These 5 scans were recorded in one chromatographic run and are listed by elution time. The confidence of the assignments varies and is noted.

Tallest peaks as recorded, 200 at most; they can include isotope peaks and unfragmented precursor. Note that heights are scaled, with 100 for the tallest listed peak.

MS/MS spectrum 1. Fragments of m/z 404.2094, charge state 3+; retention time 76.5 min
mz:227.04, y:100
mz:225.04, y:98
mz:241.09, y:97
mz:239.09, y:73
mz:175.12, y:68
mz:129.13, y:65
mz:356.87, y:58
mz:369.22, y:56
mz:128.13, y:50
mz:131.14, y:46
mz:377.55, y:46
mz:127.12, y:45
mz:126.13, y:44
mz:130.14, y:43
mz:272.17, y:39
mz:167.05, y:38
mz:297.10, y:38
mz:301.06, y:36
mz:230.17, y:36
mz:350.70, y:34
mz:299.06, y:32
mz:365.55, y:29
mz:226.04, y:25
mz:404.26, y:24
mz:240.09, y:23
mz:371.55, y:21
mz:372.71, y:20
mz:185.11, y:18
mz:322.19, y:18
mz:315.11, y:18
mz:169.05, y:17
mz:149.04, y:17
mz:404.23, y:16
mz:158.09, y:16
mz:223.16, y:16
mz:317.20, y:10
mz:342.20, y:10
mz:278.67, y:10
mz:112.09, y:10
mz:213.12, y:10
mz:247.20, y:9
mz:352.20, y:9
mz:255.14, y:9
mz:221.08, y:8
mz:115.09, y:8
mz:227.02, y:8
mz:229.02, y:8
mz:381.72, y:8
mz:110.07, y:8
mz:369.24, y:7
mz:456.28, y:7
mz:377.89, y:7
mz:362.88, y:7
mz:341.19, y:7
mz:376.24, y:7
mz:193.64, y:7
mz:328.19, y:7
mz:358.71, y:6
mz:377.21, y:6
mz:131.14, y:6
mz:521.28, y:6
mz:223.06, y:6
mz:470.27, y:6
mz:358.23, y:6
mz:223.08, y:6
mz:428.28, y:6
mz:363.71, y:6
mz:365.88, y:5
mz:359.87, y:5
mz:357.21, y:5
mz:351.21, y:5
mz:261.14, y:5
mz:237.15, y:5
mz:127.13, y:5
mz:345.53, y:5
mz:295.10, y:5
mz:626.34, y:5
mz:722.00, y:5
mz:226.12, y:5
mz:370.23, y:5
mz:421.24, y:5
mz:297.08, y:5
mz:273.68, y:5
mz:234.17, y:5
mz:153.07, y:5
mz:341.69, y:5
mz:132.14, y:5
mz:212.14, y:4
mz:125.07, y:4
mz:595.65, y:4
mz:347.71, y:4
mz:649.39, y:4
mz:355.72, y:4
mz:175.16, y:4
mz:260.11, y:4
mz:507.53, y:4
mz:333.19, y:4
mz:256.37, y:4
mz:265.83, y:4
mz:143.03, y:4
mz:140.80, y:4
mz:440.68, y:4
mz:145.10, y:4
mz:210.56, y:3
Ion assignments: 112.09: imm. R-NH3; 126.13: reporter; 127.12: reporter; 127.13: reporter; 128.13: reporter; 129.13: reporter; 130.14: reporter; 131.14: reporter; 131.14: reporter; 132.14: reporter isotope; 158.09: y1-NH3; 175.12: y1; 185.11: y3 2+; 193.64: b1 2+; 230.17: tag ion; 237.15: b2 2+; 255.14: y2-NH3; 272.17: y2; 278.67: b3-H2O 2+; 322.19: b4-H3PO4 2+; 351.21: y3-H2O; 352.20: y3-NH3; 369.22: y3; 370.23: y3 isotope; 371.55: precursor-H3PO4 3+; 372.71: b5-H3PO4 2+; 421.24: b6-H3PO4 2+; 456.28: b2-NH3; 470.27: y4
Top candidate: (tmt)-RSTS(ph)TPPR (50%); alternatively (tmt)-RST(ph)STPPR (45%)
Positional isomers that this scan does not fully resolve.

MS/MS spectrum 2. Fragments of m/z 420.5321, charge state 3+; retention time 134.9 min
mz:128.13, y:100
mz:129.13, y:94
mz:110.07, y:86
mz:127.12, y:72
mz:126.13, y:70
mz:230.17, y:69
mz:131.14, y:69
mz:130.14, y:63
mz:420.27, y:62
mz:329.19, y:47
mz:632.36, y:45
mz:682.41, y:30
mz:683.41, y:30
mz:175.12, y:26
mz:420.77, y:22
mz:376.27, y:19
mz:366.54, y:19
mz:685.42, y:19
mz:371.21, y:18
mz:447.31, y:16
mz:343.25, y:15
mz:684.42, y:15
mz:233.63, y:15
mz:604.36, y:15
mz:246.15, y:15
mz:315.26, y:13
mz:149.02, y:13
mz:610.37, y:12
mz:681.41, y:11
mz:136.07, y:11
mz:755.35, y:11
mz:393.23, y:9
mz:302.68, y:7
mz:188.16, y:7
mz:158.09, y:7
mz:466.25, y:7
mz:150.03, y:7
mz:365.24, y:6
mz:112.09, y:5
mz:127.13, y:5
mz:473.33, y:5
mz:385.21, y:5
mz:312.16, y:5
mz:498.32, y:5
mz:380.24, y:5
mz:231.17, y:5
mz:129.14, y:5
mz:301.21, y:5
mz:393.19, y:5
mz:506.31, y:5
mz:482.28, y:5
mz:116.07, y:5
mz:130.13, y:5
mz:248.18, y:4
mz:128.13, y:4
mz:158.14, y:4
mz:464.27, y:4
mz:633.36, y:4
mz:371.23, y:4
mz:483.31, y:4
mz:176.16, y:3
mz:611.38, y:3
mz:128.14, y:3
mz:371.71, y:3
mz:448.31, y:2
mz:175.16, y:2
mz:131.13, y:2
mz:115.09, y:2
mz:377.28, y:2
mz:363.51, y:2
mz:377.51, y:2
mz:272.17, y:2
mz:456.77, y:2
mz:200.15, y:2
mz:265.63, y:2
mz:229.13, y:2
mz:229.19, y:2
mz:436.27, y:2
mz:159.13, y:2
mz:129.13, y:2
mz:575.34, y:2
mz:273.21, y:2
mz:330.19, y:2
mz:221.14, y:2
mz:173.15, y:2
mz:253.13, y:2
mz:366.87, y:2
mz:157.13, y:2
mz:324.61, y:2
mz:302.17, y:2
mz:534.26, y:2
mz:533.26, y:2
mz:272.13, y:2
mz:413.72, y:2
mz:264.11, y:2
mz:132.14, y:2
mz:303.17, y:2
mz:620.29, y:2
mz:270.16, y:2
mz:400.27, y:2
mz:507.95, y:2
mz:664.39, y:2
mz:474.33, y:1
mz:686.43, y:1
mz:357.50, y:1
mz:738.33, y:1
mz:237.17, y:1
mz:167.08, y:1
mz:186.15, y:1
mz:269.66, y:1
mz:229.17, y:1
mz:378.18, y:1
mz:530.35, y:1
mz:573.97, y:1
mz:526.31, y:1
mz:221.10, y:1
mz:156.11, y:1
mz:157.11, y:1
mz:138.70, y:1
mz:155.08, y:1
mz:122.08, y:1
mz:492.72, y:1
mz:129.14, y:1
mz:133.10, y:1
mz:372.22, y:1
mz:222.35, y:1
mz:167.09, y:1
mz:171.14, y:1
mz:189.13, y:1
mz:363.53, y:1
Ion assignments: 110.07: imm. H; 112.09: imm. R-NH3; 126.13: reporter; 127.12: reporter; 127.13: reporter; 128.13: reporter; 128.13: reporter; 128.14: reporter; 129.13: reporter; 129.13: reporter; 129.14: reporter; 129.14: reporter; 130.13: reporter; 130.14: reporter; 131.13: reporter; 131.14: reporter; 132.14: reporter isotope; 136.07: imm. Y; 157.11: y1-H2O; 158.09: y1-NH3; 175.12: y1; 229.13: y2-NH3; 230.17: tag ion; 231.17: tag ion isotope; 233.63: y4-CH4SO 2+; 246.15: y2; 265.63: y4 2+; 315.26: a1; 329.19: y3-CH4SO; 330.19: y3-CH4SO isotope; 343.25: b1; 385.21: b5-H3PO4 2+; 393.19: y3; 466.25: y4-CH4SO; 506.31: b2; 575.34: b3-H3PO4; 632.36: b4-H3PO4; 633.36: b4-H3PO4 isotope
Top candidate: (tmt)-IYS(ph)GHM(ox)AR (99%)
PTMs: a TMT 6/10/11-plex tag on the N-terminus, phosphorylation on S3 and oxidation on M6
Elemental formula: C48[13C]4H84N14[15N]O17PS

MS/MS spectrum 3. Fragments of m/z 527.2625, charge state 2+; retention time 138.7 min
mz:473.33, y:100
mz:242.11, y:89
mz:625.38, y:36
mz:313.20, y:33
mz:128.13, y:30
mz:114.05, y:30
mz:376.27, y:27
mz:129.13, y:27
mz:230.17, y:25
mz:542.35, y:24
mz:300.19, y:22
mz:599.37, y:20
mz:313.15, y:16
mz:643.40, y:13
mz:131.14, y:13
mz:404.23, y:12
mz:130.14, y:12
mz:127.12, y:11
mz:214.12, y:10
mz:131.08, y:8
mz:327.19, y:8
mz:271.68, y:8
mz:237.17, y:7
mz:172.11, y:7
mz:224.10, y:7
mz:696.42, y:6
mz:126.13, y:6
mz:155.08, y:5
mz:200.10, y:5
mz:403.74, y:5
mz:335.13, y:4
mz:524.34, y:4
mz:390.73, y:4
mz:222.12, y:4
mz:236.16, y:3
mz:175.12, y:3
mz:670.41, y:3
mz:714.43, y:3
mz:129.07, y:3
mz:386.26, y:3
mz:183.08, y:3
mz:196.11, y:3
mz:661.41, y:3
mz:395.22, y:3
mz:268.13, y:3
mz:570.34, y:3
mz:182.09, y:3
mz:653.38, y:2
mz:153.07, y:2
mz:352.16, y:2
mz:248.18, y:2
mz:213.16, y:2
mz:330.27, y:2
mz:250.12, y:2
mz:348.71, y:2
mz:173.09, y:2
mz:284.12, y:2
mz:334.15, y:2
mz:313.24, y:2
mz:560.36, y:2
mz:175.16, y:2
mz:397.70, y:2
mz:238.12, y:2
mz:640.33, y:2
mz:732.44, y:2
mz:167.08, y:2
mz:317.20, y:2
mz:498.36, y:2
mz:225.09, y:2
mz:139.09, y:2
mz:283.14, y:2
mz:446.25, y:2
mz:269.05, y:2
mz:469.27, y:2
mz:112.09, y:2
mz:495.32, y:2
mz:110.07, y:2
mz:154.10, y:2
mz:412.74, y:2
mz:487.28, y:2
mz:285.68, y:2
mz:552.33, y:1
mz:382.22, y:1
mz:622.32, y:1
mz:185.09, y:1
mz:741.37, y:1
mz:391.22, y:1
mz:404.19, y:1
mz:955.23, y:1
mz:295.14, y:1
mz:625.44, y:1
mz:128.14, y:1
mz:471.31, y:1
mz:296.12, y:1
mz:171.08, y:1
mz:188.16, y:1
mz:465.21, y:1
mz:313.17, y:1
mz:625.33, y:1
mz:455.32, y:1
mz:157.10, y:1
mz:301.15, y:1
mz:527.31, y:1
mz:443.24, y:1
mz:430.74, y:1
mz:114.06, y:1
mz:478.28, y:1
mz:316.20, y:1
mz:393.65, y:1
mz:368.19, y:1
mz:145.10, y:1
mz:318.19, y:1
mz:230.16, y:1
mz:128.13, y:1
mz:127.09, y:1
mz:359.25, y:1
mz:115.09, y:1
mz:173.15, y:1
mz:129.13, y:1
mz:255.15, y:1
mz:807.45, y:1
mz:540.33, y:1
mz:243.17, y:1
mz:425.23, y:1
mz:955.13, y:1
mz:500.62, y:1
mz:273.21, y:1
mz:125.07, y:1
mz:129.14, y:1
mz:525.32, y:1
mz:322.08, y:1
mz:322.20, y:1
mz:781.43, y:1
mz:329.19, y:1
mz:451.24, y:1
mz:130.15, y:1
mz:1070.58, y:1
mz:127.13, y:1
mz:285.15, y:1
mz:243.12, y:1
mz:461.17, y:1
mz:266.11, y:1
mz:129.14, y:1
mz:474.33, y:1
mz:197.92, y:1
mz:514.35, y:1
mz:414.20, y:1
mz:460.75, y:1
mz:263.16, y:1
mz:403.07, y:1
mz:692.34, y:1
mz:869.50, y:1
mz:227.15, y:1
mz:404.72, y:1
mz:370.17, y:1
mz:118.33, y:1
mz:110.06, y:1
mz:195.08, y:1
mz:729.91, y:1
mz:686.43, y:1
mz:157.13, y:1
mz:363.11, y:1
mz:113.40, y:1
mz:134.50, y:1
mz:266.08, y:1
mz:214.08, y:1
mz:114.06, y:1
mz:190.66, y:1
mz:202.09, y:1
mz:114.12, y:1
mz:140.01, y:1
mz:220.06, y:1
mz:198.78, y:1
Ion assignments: 114.05: b1; 126.13: reporter; 127.12: reporter; 127.13: reporter; 128.13: reporter; 128.13: reporter; 128.14: reporter; 129.13: reporter; 129.13: reporter; 129.14: reporter; 129.14: reporter; 130.14: reporter; 130.15: reporter; 131.14: reporter; 145.10: int. AT-CO; 155.08: int. AT-H2O; 172.11: int. QA-CO; 173.09: int. AT; 200.10: int. QA; 214.12: a2; 224.10: b2-H2O; 225.09: b2-NH3; 230.17: tag ion; 242.11: b2; 243.12: b2 isotope; 269.05: int. TS(ph); 283.14: int. QAT-H2O; 285.15: a3; 295.14: b3-H2O; 296.12: b3-NH3; 301.15: int. QAT; 313.15: b3; 322.20: y4-H3PO4 2+; 359.25: y1-NH3; 376.27: y1; 397.70: y5-H2O 2+; 414.20: b4; 455.32: y2-H2O; 473.33: y2; 474.33: y2 isotope; 478.28: precursor-H3PO4 2+; 542.35: y3-H3PO4; 622.32: y3-H2O; 640.33: y3; 643.40: y4-H3PO4; 714.43: y5-H3PO4; 741.37: y4
Top candidate: (ac)-AQATS(ph)PK(tmt) (99%)
PTMs: acetylation on the N-terminus, phosphorylation on S5 and a TMT 6/10/11-plex tag on K7
Elemental formula: C39[13C]4H74N10[15N]O17P

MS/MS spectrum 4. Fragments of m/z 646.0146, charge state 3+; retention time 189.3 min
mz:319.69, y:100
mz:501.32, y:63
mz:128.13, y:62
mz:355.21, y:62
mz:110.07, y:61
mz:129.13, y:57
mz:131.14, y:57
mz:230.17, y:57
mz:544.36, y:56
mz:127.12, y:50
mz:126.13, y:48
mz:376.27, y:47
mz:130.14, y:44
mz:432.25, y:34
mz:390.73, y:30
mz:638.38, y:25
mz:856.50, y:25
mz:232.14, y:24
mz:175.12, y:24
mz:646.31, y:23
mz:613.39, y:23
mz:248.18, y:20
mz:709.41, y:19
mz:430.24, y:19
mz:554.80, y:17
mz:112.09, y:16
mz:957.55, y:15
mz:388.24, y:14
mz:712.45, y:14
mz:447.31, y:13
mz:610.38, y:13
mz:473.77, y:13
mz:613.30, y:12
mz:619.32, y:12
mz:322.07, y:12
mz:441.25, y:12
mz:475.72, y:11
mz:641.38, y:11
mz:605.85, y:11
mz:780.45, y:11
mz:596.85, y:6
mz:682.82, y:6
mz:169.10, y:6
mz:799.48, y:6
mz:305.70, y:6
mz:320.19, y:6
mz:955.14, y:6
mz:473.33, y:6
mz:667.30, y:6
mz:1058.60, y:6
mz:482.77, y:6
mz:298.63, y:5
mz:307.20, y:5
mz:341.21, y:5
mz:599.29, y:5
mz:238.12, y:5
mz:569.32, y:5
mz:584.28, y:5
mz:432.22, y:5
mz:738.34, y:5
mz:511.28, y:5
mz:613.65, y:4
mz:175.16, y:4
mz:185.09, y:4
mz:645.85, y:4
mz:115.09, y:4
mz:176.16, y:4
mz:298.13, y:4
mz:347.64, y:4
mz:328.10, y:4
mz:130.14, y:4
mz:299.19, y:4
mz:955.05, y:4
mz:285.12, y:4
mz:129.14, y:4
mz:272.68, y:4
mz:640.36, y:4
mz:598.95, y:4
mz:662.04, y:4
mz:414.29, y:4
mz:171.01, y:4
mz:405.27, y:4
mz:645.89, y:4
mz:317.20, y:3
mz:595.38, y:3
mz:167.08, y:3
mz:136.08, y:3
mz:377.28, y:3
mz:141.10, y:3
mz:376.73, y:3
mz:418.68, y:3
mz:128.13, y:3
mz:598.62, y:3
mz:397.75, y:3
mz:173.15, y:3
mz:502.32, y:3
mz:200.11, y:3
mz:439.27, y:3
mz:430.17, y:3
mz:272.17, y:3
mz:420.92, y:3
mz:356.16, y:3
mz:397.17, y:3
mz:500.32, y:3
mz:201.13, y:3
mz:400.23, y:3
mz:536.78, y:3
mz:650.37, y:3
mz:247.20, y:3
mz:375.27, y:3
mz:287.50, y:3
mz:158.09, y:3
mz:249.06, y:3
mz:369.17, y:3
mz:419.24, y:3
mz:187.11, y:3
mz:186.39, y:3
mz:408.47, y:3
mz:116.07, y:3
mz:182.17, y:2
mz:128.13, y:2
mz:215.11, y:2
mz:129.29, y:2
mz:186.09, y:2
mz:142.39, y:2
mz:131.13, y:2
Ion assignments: 110.07: imm. H; 126.13: reporter; 127.12: reporter; 128.13: reporter; 128.13: reporter; 128.13: reporter; 129.13: reporter; 129.14: reporter; 130.14: reporter; 130.14: reporter; 131.14: reporter; 141.10: int. PA-CO; 169.10: int. PA; 187.11: int. SV; 230.17: tag ion; 272.68: y3 2+; 307.20: y4-H3PO4 2+; 317.20: b1; 319.69: b4 2+; 320.19: b4 2+ isotope; 355.21: b5 2+; 376.27: y1; 377.28: y1 isotope; 388.24: b2; 390.73: b6 2+; 432.25: b7-H2O 2+; 441.25: b7 2+; 447.31: y2; 473.33: a3; 482.77: b8-H2O 2+; 501.32: b3; 502.32: b3 isotope; 511.28: b9-H2O 2+; 544.36: y3; 554.80: b10-H2O 2+; 610.38: a4; 613.39: y4-H3PO4; 638.38: b4; 709.41: b5; 712.45: y5-H3PO4; 780.45: b6; 799.48: y6-H3PO4; 856.50: y7-H3PO4; 957.55: y8-H3PO4; 1058.60: y9-H3PO4
Top candidate: (tmt)-SALHAATTGSVS(ph)PAK(tmt) (98%)
PTMs: a TMT 6/10/11-plex tag on the N-terminus, phosphorylation on S12 and a TMT 6/10/11-plex tag on K15
Elemental formula: C75[13C]8H141N20[15N]2O28P

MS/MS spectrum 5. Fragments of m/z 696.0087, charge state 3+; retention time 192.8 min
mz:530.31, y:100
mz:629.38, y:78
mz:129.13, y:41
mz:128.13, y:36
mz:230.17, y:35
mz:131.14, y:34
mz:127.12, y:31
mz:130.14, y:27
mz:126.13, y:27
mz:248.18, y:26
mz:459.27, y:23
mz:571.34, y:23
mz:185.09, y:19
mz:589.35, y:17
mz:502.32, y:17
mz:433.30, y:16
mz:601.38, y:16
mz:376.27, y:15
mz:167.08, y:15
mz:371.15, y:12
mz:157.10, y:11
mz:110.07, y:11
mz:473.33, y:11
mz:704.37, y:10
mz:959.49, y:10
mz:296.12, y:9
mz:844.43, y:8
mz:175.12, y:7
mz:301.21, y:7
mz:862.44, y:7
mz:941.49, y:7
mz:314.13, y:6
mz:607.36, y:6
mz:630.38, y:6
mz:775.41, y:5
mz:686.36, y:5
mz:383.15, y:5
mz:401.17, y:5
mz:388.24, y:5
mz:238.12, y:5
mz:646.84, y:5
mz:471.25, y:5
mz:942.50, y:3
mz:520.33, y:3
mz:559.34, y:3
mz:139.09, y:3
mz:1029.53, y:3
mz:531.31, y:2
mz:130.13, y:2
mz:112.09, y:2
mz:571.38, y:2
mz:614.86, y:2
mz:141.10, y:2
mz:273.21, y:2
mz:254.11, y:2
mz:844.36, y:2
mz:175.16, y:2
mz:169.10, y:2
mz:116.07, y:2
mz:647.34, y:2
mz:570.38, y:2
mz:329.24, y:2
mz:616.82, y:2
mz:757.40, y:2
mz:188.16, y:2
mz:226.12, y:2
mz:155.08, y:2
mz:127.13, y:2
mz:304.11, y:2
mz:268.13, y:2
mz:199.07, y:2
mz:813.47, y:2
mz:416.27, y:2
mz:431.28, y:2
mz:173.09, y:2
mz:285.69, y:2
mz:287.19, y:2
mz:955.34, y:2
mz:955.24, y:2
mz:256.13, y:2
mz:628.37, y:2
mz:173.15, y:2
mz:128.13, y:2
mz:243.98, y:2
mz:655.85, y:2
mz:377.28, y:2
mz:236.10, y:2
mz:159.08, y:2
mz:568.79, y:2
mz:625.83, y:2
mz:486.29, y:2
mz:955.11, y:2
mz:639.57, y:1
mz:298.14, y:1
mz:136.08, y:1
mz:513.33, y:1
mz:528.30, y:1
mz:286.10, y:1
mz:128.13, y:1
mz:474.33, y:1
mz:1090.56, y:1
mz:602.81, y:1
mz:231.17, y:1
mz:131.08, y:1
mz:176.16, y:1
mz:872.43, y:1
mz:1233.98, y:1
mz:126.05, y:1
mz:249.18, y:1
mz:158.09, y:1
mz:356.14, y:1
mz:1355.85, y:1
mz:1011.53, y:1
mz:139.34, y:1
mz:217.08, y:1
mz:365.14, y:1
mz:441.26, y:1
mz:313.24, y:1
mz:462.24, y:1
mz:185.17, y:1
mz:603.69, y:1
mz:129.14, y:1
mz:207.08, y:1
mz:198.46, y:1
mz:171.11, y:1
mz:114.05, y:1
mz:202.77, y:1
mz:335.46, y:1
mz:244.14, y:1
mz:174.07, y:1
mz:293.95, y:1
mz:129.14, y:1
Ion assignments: 126.13: reporter; 127.12: reporter; 127.13: reporter; 128.13: reporter; 128.13: reporter; 128.13: reporter; 129.13: reporter; 129.14: reporter; 129.14: reporter; 130.13: reporter; 130.14: reporter; 131.08: int. SA-CO; 131.14: reporter; 157.10: int. PS-CO; 159.08: int. SA; 167.08: int. PS-H2O; 171.11: int. AV; 185.09: int. PS; 199.07: int. SE-H2O; 217.08: int. SE; 230.17: tag ion; 231.17: tag ion isotope; 238.12: int. PSA-H2O; 256.13: int. PSA; 273.21: a1; 286.10: int. SES-H2O; 296.12: int. PSE-H2O; 301.21: b1; 304.11: int. SES; 314.13: int. PSE; 371.15: int. PSAD; 376.27: y1; 377.28: y1 isotope; 388.24: b2; 401.17: int. PSES; 416.27: y2-NH3; 431.28: a3; 433.30: y2; 441.26: b3-H2O; 459.27: b3; 502.32: y3-H2O; 520.33: y3; 530.31: b4; 531.31: b4 isotope; 589.35: y4-H3PO4; 601.38: a5; 629.38: b5; 630.38: b5 isotope; 704.37: y5-H3PO4; 775.41: y6-H3PO4; 813.47: b7; 862.44: y7-H3PO4; 942.50: b8; 959.49: y8-H3PO4; 1011.53: b9-H2O; 1029.53: b9
Top candidate: (tmt)-ASAAVPSESPSADS(ph)SGK(tmt) (60%); alternatively (tmt)-ASAAVPSESPSADSS(ph)GK(tmt) (25%); alternatively (tmt)-ASAAVPSESPS(ph)ADSSGK(tmt) (15%)
Positional isomers that this scan does not fully resolve.

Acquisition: The sample material stems from Chlamydomonas reinhardtii. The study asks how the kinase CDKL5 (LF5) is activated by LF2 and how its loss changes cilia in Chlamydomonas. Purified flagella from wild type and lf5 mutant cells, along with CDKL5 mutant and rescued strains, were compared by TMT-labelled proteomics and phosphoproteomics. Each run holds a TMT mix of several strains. Flagella proteins separated by SDS-PAGE, in-gel trypsin digestion, TMT 6-plex labelling, high-pH reversed-phase fractionation (8 fractions) or Fe-NTA phosphopeptide enrichment; nanoLC C18 on Q Exactive Plus or Orbitrap Fusion. Sample details: method: TMT 6-plex, Q Exactive Plus. enzyme=trypsin. Precursors were fragmented using HCD.